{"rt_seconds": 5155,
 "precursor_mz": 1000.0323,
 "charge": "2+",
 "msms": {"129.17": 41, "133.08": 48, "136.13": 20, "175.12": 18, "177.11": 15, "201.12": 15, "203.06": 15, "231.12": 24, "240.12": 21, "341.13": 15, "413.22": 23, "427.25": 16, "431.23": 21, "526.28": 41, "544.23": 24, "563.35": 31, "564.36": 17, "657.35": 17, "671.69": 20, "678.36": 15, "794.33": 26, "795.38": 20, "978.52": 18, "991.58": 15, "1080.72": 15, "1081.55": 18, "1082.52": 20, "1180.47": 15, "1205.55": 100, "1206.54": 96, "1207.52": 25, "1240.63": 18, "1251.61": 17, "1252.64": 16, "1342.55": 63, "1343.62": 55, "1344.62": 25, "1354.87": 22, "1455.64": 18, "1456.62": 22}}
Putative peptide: MVVTLIHPIAMDDGLRFA
ID confidence: 0.90
Not ruled out: none in contention
Modified residues: none
Formula: C90H147N23O24S2
Theoretical neutral mass: 1998.0431 Da
Precursor mass error: +3.5 ppm
Matched intensity: 46%
Bonds covered: 7 of 17
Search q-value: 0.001
Observed mass: 1998.050 Da
Order not shown by the fragments: M1-V2, V3-T4, P8-D12, G14-A18
Assignments: 203.06 -> a2, 231.12 -> b2, 413.22 -> b4-H2O, 431.23 -> b4, 526.28 -> b5-H2O, 544.23 -> b5, 563.35 -> y5, 657.35 -> b6, 671.69 -> y12++, 678.36 -> y6, 794.33 -> b7, 1205.55 -> y11, 1342.55 -> y12, 1343.62 -> y12 isotope, 1455.64 -> y13

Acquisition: The enzyme used for digestion was trypsin. How were the spectra acquired? On Orbitrap Fusion, using HCD. Expect fragment mass errors of up to 0.5 m/z.